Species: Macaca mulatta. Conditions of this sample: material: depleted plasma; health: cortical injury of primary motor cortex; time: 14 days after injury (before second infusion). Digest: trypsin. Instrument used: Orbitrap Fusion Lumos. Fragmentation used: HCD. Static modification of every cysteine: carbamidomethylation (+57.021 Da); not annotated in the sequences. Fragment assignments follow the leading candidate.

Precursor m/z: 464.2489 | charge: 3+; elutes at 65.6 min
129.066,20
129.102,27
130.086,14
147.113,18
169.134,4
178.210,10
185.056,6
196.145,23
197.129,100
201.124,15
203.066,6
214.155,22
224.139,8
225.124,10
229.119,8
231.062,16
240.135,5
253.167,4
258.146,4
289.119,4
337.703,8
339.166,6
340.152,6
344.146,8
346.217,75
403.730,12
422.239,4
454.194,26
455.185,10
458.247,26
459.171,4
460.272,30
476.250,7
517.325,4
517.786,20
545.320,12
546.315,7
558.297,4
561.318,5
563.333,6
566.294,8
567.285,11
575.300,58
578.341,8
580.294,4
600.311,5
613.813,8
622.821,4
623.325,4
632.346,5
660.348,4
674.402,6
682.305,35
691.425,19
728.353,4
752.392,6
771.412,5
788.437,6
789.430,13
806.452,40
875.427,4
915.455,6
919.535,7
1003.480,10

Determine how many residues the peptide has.
The peptide has 11 residues.

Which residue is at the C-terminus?
K, lysine.

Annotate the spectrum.
ion	m/z
y1	147.113
y3	422.239
y4	578.341
y5	691.425
y5++	346.217
y6	806.452
y6++	403.730
y7	919.535
y7++	460.272
y8++	517.786
y9++	575.300
b10++	622.821
y1-H2O	129.102
y1-NH3	130.086
y2-NH3	258.146
y4-NH3	561.318
y5-NH3	674.402
y5-NH3++	337.703
y6-H2O	788.437
y6-NH3	789.430
y9-H2O++	566.294
y10-NH3++	623.325
b2-H2O	224.139
b2-NH3	225.124
b3-H2O	339.166
b3-NH3	340.152
b4-H2O	454.194
b6-H2O	682.305
b8-H2O++	476.250
b10-H2O++	613.813
a2	214.155
prec-H2O+++	458.247
internal ID-CO	201.124
internal DD-CO	203.066
internal ID	229.119
internal DD	231.062
internal IDD	344.146
internal DDID	459.171
internal LRFQ	545.320

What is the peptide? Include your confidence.
QIDDIDLRFQK
Estimated probability: 99%